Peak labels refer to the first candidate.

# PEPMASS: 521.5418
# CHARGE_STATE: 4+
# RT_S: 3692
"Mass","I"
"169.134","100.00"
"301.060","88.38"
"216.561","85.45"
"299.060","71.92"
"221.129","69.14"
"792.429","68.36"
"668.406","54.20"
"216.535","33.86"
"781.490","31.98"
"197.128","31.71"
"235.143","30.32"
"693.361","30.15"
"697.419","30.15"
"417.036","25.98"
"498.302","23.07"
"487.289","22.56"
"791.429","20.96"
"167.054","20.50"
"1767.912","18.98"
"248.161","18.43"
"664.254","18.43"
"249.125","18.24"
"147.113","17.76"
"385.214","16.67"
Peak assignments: 147.113 y1, 248.161 y2, 385.214 y3, 498.302 y4, 668.406 y6, 781.490 y7
Hits:
1) IPVYDDDKDKIIGIIHTK (0.90)
PTMs: none
Formula: C95H155N23O29
Calculated mass: 2082.1361 Da
Neutral mass: 2082.138 Da

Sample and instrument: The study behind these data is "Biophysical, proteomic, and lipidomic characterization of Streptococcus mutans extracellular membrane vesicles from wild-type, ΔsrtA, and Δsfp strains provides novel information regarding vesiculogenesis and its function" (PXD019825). Species of origin: Streptococcus mutans serotype C. Conditions of this sample: material: cytoplasmic membrane; medium: Terleckyj defined medium; genotype: sfp deletion. Digested with trypsin. Which instrument? Q Exactive HF.